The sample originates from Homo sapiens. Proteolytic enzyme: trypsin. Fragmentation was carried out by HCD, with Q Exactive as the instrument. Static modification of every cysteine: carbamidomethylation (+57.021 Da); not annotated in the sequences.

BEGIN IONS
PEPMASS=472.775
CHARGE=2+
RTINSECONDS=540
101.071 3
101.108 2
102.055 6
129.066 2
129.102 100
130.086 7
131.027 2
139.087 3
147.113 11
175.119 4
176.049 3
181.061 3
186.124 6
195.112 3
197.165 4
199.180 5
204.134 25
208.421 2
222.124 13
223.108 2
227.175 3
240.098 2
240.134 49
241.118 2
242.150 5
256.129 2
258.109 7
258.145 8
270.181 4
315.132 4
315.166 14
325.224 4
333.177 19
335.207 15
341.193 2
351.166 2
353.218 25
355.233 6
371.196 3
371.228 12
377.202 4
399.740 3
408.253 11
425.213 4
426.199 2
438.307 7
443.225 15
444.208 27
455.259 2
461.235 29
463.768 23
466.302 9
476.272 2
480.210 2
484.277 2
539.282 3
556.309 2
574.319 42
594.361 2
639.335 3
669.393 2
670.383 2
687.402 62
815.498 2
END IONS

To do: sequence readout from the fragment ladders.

Given a precursor m/z of 472.775 and a charge of 2+, the neutral mass equals 943.535 Da.

y ions in order from the C-terminus, measured from water plus a proton (19.018):
y1 147.113: +128.095 = K
y2 204.134: +57.021 = G
y3 333.177: +129.043 = E
y4 461.235: +128.058 = Q
y5 574.319: +113.084 = L/I
y6 687.402: +113.083 = L/I
y7 815.498: +128.096 = K
Remainder from the last y ion to MH+: 129.04 = E

b-ion series, N-terminus onward, starting at 1.007 (a proton):
b2 258.145: +257.138 = a mass that would fit E + K, or R + T
b3 371.228: +113.083 = L/I

EKLIQEGK matches; calculated mass 943.534 Da. The mass differences alone cannot distinguish L from I.

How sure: near certain
Peak identities:
  129.102 y1-H2O
  687.402 y6
  240.134 b2-H2O
  574.319 y5
  461.235 y4
  444.208 y4-NH3
  204.134 y2
  353.218 b3-H2O
  463.768 p-H2O++
  333.177 y3
  443.225 y4-H2O
  315.166 y3-H2O
  371.228 b3
  408.253 y7++
  147.113 y1
  466.302 b4-H2O
  258.145 b2
  130.086 y1-NH3
  258.109 internal-QE
  355.233 internal-LIQ
  102.055 a1
  186.124 y2-H2O
  199.180 internal-LI-CO
  242.150 internal-IQ
  315.132 internal-QEG
  399.740 y7-NH3++
  101.071 Imm-Q
  227.175 internal-LI
  240.098 internal-QE-H2O
  484.277 internal-LIQE
  594.361 b5-H2O
  556.309 y5-H2O
  241.118 b2-NH3
  101.108 Imm-K
  670.383 y6-NH3
  669.393 y6-H2O
  815.498 y7